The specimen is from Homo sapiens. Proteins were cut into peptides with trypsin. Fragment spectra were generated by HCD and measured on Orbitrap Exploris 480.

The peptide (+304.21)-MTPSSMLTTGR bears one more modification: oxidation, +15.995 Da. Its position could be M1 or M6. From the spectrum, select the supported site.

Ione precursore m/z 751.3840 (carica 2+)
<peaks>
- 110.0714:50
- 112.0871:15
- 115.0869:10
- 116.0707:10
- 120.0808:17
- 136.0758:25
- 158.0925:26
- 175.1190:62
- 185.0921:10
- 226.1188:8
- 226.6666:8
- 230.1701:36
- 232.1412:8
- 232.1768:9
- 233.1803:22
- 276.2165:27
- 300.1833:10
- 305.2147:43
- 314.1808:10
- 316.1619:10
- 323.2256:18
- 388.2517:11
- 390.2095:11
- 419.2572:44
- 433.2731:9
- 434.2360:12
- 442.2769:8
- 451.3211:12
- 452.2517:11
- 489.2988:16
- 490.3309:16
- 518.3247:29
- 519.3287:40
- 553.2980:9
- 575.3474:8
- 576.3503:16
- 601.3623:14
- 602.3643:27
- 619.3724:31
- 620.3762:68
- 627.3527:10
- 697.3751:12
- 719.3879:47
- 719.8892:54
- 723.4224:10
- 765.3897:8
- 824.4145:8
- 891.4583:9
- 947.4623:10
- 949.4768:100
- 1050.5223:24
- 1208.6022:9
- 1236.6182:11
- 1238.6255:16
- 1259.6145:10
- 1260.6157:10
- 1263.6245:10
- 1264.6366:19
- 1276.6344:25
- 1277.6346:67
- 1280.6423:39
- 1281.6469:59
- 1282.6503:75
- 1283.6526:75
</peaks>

M1 fits b1 at 452.2517, b2 at 553.2980 and y9 at 949.4768; the alternative, M6, fails to. The modification is located at M1, i.e. (+304.21)-M(+15.99)TPSSMLTTGR.

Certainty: 99%
Peak assignments: 112.09 -> imm R-NH3; 158.09 -> y1-NH3; 175.12 -> y1; 232.14 -> y2; 305.21 -> intact tag; 316.16 -> y3-NH3; 434.24 -> y4; 452.25 -> b1; 489.30 -> b2-CH4SO; 553.30 -> b2; 719.39 -> parent-CH4SO^2; 719.89 -> parent-CH4SO^2 13C; 765.39 -> y7; 824.41 -> b5; 891.46 -> b6-CH4SO; 949.48 -> y9; 1050.52 -> y10